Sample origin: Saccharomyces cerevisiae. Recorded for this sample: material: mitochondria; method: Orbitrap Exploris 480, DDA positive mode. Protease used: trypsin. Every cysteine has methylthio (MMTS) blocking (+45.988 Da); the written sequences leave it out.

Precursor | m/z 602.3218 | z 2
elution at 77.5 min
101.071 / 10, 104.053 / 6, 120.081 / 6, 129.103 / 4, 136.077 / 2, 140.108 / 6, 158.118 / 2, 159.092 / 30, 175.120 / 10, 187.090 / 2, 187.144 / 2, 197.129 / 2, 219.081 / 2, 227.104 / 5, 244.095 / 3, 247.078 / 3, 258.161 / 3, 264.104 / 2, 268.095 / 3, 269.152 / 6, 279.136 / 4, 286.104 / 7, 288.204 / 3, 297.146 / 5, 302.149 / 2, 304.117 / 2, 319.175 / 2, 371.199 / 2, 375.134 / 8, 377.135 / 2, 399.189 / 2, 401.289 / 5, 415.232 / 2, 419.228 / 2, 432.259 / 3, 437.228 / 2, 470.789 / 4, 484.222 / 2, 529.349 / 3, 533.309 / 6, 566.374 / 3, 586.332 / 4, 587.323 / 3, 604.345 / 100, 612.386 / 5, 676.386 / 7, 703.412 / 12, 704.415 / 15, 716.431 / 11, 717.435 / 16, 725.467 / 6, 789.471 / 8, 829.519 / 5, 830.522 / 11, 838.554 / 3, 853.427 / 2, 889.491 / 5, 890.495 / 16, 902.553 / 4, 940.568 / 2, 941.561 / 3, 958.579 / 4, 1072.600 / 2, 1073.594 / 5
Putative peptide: MDQLLSDLLR
Match probability: 90%
Molecular formula: C51H90N14O17S
Calculated mass: 1202.6329 Da
Explained intensity: 15%
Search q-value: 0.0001
Source protein: [Pyruvate dehydrogenase (acetyl-transferring)] kinase 2, mitochondrial (PKP2, P53170)
Position in protein: 201-210
Taxon: Saccharomyces cerevisiae
Neutral mass: 1202.629 Da
Identified fragments: 101.071 Q immonium, 104.053 M immonium, 175.120 y1+, 219.081 a2+, 247.078 b2+, 288.204 y2+, 375.134 b3+, 401.289 y3+, 716.431 y6+, 829.519 y7+, 1072.600 y9+